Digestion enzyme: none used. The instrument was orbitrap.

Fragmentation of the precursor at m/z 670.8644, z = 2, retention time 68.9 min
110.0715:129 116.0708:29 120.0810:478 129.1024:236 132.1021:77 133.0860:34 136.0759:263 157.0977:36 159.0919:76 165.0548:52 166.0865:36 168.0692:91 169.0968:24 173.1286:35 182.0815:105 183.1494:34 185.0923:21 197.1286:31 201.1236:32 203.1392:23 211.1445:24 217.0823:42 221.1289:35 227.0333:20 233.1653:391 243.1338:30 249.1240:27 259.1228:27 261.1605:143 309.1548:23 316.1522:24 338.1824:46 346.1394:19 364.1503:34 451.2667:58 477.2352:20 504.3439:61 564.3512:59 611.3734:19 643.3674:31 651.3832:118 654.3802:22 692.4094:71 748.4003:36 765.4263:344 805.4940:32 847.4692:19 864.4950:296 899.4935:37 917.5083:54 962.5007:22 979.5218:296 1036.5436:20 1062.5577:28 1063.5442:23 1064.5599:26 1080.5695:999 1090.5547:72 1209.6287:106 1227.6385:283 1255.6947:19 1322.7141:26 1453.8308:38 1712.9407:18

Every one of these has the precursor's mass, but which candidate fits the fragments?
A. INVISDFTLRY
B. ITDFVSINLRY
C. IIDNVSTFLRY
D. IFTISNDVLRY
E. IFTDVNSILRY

E = IFTDVNSILRY.

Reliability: 0.99
Marked peaks: y9 at 1080.5695; immonium F at 120.0810; a2 at 233.1653; y6 at 765.4263; y7 at 864.4950; y8 at 979.5218; y10 at 1227.6385; immonium Y at 136.0759; b2 at 261.1605; y5 at 651.3832; y10-H2O at 1209.6287; y1 at 182.0815; y4 at 564.3512; y3 at 451.2667; y2 at 338.1824; internal-TD at 217.0823; y6-NH3 at 748.4003; internal-SI-CO at 173.1286; internal-FT-CO at 221.1289; internal-FTD at 364.1503; internal-SI at 201.1236; y9-H2O at 1062.5577; internal-FT at 249.1240; internal-TDV at 316.1522; y9-NH3 at 1063.5442; y8-NH3 at 962.5007; b4 at 477.2352; y7-NH3 at 847.4692; internal-FTD-H2O at 346.1394